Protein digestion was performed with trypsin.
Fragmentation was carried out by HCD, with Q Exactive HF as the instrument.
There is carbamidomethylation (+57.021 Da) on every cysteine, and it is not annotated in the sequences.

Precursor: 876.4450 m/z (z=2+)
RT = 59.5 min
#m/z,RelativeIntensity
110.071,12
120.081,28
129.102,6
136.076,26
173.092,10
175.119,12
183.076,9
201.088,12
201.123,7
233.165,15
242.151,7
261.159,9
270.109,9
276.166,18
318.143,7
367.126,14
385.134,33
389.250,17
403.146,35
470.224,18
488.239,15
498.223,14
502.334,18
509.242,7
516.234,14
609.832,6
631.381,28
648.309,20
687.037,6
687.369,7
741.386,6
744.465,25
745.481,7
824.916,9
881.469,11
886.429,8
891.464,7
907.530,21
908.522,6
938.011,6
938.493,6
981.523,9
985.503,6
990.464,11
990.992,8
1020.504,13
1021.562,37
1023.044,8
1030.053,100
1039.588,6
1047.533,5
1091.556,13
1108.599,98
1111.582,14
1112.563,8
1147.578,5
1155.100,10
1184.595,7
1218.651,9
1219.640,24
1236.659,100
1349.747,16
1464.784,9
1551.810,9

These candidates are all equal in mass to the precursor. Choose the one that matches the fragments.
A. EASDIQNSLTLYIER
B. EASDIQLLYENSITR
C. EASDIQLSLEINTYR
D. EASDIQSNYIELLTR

D.

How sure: confident
Annotation: y1 (175.119), y2 (276.166), y3 (389.250), y4 (502.334), y5 (631.381), y6 (744.465), y7 (907.530), y8 (1021.562), y9 (1108.599), y10 (1236.659), y11 (1349.747), y12 (1464.784), y13 (1551.810), b2 (201.088), b4 (403.146), b5 (516.234), y9-NH3 (1091.556), y10-H2O (1218.651), y10-NH3 (1219.640), y10-H2O^2 (609.832), b2-H2O (183.076), b3-H2O (270.109), b4-H2O (385.134), b5-H2O (498.223), a2 (173.092), a5 (488.239), internal IQ (242.151), Imm-Y (136.076)